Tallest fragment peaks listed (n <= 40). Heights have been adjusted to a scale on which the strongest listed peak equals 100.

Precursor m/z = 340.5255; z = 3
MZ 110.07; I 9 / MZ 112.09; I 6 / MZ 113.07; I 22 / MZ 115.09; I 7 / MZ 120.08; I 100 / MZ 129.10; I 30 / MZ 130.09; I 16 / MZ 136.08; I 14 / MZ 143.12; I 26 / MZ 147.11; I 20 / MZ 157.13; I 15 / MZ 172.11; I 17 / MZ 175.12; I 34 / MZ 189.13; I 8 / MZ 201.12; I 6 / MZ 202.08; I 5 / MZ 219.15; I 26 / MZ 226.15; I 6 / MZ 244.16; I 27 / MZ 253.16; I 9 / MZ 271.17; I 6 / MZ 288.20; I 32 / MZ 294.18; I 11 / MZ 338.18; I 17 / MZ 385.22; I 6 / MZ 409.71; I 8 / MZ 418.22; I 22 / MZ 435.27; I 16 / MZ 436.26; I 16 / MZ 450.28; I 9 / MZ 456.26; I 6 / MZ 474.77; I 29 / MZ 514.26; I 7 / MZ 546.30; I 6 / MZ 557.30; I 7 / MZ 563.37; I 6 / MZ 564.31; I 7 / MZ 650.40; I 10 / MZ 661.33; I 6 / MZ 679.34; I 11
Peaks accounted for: 112.09 -> imm(R-NH3), 120.08 -> imm(F), 157.13 -> a2, 172.11 -> y1-NH3, 189.13 -> y1, 271.17 -> y2-NH3, 288.20 -> y2, 385.22 -> LRD internal, 409.71 -> y6-NH3(2+), 418.22 -> y6(2+), 435.27 -> y3, 456.26 -> b4, 474.77 -> y7(2+), 514.26 -> LRDE internal, 546.30 -> y4-H2O, 564.31 -> y4, 661.33 -> y5-H2O, 679.34 -> y5
Candidates, best first:
#1 ALRDEFVR[Methyl]: probable, 90%
Theoretical neutral mass: 1018.5560 Da
Share of listed intensity explained: 48%
Bonds covered: 7 of 7
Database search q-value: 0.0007
Protein match: Succinate--CoA ligase [ADP-forming] subunit alpha, mitochondrial (tca-8, Q9P727)
Protein's organism: Neurospora crassa
Precursor neutral mass: 1018.555 Da
Order taken from the database: none

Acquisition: Species sampled: Neurospora crassa. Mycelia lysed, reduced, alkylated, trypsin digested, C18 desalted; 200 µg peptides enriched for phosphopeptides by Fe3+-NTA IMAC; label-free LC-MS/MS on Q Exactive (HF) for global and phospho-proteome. Sample conditions: strain: FGSC 2489; genotype: wild type; medium: Vogel's salts, pre-grown on 2% sucrose; treatment: glucomannodextrins; dose: 2 mM; time: 2 minute. Digest: trypsin.